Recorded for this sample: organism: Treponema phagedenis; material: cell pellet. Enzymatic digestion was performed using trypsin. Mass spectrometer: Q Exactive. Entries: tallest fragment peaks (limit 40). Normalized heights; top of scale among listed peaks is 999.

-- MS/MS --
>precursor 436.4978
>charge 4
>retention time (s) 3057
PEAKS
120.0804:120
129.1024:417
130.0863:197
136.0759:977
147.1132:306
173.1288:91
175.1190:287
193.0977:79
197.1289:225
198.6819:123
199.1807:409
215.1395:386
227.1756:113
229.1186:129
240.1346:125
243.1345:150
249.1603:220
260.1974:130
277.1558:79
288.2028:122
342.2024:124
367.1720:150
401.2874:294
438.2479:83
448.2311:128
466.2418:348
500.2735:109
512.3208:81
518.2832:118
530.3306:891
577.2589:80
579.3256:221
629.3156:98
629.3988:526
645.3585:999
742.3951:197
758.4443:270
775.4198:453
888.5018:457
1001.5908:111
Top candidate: TAHGVLYLLEKEEIK, very high
Formula: C80H131N19O24
Intensity explained: 42%
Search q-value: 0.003
From protein: Bifunctional protein FolD (folD, A0A0B7GUD2)
Precursor neutral mass: 1741.962 Da
Specificity: one end was not made by the enzyme
Peak labels: {"y1": 147.11, "y2": 260.20, "y4": 518.28, "y6": 775.42, "y7": 888.50, "y8": 1001.59, "b4": 367.17, "b5": 466.24, "b6": 579.33, "b7": 742.40, "y1-H2O": 129.10, "y1-NH3": 130.09, "y4-H2O": 500.27, "b5-H2O": 448.23, "a5": 438.25, "imm Y": 136.08}